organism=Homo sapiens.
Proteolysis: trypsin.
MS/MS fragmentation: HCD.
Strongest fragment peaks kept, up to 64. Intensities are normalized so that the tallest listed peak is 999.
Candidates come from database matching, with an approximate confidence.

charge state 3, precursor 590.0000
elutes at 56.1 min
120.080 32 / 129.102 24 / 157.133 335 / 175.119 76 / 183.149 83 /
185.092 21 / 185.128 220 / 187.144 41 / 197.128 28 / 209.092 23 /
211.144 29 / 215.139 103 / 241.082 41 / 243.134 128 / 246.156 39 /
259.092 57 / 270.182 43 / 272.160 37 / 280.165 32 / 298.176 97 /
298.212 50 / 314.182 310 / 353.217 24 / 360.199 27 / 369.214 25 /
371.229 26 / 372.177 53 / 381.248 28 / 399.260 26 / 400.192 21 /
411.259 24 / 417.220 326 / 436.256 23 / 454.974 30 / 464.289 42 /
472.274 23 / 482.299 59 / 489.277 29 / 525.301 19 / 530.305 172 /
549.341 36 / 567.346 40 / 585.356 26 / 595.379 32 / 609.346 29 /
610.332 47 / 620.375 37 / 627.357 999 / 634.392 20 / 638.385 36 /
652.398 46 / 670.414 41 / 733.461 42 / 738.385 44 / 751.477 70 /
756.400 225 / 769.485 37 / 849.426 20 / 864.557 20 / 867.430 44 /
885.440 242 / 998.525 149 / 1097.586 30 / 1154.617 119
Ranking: {"AILTTIGVLEEPLGNAR as its M+1 isotope": "90%"}
Theoretical neutral mass: 1765.9938 Da | Explained intensity: 86% | Backbone bonds with an ion: 14 of 16 | Order taken from the database: A1-I2, T5-I6
Fragment ions: y6 at 627.357, a2 at 157.133, y4 at 417.220, y6^2 at 314.182, y8 at 885.440, y7 at 756.400, b2 at 185.128, y5 at 530.305, y9 at 998.525, internal LE at 243.134, y11 at 1154.617, internal LT at 215.139, internal PL-28 at 183.149, y1 at 175.119, b8-18 at 751.477, b5-18 at 482.299, internal EE at 259.092, internal LEE at 372.177, b3 at 298.212, y6-17 at 610.332, b7-18 at 652.398, y7-18 at 738.385, y8-18 at 867.430, internal IGV at 270.182, internal LT-28 at 187.144, internal EE-18 at 241.082, b7 at 670.414, y2 at 246.156, internal TIG at 272.160, b8 at 769.485, b6-18 at 595.379, y10 at 1097.586, internal PL at 211.144, b4-18 at 381.248, internal LT-18 at 197.128, y3 at 360.199, internal TIGV at 371.229, b4 at 399.260, y4-17 at 400.192, b9-18 at 864.557